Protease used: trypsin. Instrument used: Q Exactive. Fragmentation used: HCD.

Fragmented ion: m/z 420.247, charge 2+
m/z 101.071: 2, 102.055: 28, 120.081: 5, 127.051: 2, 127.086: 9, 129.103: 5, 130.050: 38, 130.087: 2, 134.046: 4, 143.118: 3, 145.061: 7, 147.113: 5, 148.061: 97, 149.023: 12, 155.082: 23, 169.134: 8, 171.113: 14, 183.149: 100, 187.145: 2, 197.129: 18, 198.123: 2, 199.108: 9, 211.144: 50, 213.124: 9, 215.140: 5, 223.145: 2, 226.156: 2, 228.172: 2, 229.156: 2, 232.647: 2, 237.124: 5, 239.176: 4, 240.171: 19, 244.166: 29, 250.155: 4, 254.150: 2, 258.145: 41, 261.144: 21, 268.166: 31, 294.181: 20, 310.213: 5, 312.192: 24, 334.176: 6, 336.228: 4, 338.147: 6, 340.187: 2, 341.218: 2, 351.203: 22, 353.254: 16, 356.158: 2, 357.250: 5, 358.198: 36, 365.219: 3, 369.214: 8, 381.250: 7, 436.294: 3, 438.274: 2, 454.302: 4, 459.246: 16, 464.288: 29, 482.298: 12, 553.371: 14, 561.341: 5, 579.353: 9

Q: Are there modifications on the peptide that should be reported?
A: No.

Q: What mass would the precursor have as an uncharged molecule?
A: The value is 838.479 Da, the product of (m/z − 1.00728) and 2.

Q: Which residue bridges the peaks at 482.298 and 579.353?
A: With a residue mass of 97.053, proline (P) matches the gap of 97.055.

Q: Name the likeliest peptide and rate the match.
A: {"IGPITPLE": "confident, 99%"}

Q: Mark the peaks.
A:
* 148.061 = y1
* 130.050 = y1-H2O
* 358.198 = y3
* 268.166 = b3
* 464.288 = b5-H2O
* 102.055 = imm E
* 312.192 = PIT internal
* 261.144 = y2
* 294.181 = PIT-H2O internal
* 240.171 = a3
* 353.254 = a4
* 459.246 = y4
* 171.113 = b2
* 482.298 = b5
* 579.353 = b6
* 369.214 = GPIT internal
* 381.250 = b4
* 561.341 = b6-H2O
* 454.302 = a5
* 250.155 = b3-H2O
* 143.118 = a2
* 340.187 = y3-H2O

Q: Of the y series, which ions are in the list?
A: y1, y2, y3 and y4.